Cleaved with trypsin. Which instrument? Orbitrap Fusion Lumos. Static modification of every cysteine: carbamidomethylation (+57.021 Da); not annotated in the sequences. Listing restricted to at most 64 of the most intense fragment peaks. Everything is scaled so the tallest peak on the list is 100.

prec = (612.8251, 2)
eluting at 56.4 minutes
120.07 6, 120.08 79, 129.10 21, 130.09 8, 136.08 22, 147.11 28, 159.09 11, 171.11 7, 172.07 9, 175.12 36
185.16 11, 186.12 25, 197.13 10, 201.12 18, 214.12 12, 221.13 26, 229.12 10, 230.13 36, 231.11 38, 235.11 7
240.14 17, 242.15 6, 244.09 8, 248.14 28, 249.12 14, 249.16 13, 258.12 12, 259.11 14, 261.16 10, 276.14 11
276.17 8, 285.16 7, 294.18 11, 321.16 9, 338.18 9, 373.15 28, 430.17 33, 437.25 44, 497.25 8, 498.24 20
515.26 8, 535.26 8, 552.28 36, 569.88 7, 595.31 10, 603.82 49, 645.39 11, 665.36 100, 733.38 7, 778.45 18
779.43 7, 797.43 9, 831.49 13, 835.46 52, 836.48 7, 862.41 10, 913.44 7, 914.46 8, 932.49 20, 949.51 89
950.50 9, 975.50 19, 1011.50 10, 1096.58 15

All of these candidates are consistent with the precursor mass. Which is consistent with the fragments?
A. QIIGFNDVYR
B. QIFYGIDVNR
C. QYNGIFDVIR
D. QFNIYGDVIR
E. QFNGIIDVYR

Final answer: E, QFNGIIDVYR. Matched b and y ions stand at 6 for A, 4 for B, 2 for C, 5 for D and 10 for E.

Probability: 99%
What each peak is:
y1 175.12
y2 338.18
y3 437.25
y4 552.28
y5 665.36
y6 778.45
y7 835.46
y8 949.51
y9 1096.58
b2 276.14
y2-17 321.16
y8-17 932.49
b2-18 258.12
b2-17 259.11
b3-17 373.15
b4-17 430.17
a2 248.14
parent-18^2 603.82
internal GI 171.11
internal NG 172.07
internal ID-28 201.12
internal ID 229.12
internal NGI 285.16
imm(F) 120.08
imm(Y) 136.08